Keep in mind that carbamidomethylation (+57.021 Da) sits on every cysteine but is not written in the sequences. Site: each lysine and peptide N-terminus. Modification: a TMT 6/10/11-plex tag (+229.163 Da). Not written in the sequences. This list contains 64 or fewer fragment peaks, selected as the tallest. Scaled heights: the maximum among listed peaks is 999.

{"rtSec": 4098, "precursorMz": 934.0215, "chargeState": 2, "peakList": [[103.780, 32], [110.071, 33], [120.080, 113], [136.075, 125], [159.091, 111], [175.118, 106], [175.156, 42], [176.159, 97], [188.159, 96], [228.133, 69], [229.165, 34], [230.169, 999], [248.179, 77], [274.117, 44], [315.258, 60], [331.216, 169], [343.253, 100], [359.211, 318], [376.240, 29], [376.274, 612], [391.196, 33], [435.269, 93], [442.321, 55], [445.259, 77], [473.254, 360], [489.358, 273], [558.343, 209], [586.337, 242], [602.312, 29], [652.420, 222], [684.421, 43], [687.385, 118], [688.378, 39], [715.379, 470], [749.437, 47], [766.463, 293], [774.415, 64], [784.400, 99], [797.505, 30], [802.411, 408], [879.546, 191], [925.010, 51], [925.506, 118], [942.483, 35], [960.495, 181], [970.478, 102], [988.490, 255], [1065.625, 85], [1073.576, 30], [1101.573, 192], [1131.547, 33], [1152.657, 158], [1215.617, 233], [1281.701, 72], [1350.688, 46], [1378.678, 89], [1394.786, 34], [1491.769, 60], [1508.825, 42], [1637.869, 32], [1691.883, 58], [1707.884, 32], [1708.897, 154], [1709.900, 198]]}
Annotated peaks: 376.274 [y1 +K]; 489.358 [y2 +L]; 652.420 [y3 +Y]; 766.463 [y4 +N]; 879.546 [y5 +L]; 1065.625 [y6 +W]; 1152.657 [y7 +S]; 1281.701 [y8 +E]; 1394.786 [y9 +L]; 1508.825 [y10 +N]; 359.211 [b1 +E]; 473.254 [b2 +N]; 586.337 [b3 +L]; 715.379 [b4 +E]; 802.411 [b5 +S]; 988.490 [b6 +W]; 1101.573 [b7 +L]; 1215.617 [b8 +N]; 1378.678 [b9 +Y]; 1491.769 [b10 +L]; 749.437 [y4-17]; 784.400 [b5-18]; 970.478 [b6-18]; 331.216 [a1]; 445.259 [a2]; 558.343 [a3]; 687.385 [a4]; 774.415 [a5]; 960.495 [a6]; 1073.576 [a7]; 1350.688 [a9]; 925.010 [prec-18(2+)]; 925.506 [prec-17(2+)]; 228.133 [internal-NL]; 274.117 [internal-SW]; 391.196 [internal-LNY]; 136.075 [imm. Y]; 159.091 [imm. W]; 230.169 [whole tag]
Shortlist:
1) ENLESWLNYLK (confidence 0.99)
Modified residues: only the fixed ones
Chemical formula: C81[13C]8H137N17[15N]2O24
Intensity explained: 82%
Bonds covered: 10 of 10
Protein: Guanine nucleotide-binding protein-like 3 (GNL3, Q9BVP2)
Location: 186-196
Protein's organism: Homo sapiens
Measured neutral mass: 1866.028 Da
Order not shown by the fragments: none

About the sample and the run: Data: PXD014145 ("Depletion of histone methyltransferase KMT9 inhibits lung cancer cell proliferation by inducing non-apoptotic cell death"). The sample was taken from Homo sapiens. Sample conditions: strain: A549; material: cells; time: 3 days after transfection; medium: DMEM with 10% fetal calf serum; mixed conditions: siControl and siKMT9alpha knock-down, 4 replicates each. The enzyme used for digestion was trypsin. Setup: Q Exactive, HCD.